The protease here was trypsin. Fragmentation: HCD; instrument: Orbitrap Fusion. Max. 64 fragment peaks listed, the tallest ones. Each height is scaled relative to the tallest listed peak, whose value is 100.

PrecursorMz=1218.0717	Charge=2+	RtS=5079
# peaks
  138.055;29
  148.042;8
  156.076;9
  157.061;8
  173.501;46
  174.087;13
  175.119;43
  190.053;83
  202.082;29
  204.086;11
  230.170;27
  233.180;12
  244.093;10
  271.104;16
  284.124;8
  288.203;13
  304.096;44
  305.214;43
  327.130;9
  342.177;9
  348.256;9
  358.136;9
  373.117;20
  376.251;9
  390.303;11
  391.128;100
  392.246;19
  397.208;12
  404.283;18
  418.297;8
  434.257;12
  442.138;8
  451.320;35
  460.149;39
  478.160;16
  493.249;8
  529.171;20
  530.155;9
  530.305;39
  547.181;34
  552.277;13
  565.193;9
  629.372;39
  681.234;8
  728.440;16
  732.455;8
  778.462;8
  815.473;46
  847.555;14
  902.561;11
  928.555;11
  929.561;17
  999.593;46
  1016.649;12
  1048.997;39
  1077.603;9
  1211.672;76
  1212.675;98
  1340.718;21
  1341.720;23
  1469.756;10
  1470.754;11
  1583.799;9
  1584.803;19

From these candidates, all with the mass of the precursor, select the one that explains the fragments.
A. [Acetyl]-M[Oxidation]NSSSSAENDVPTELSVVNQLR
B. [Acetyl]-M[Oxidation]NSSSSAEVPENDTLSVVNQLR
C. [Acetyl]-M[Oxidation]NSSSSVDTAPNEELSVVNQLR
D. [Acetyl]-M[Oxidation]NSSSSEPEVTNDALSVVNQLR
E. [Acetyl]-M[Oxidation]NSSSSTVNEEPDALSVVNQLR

E, i.e. [Acetyl]-M[Oxidation]NSSSSTVNEEPDALSVVNQLR. The counts of b and y ions that match are 12 for A, 12 for B, 12 for C, 13 for D and 17 for E.

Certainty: 0.99
Peak annotations: y1 at 175.119, y2 at 288.203, y4 at 530.305, y5 at 629.372, y6 at 728.440, y7 at 815.473, y8 at 928.555, y9 at 999.593, y11 at 1211.672, y12 at 1340.718, y13 at 1469.756, y14 at 1583.799, b1 at 190.053, b2 at 304.096, b3 at 391.128, b4 at 478.160, b5 at 565.193, b3-CH4SO at 327.130, b3-H2O at 373.117, b4-H2O at 460.149, b5-H2O at 547.181, int(NS-CO) at 174.087, int(NS) at 202.082, int(NE) at 244.093, int(PDA) at 284.124, int(VNQ) at 342.177, int(PDAL) at 397.208, y11 isotope at 1212.675, y12 isotope at 1341.720, y13 isotope at 1470.754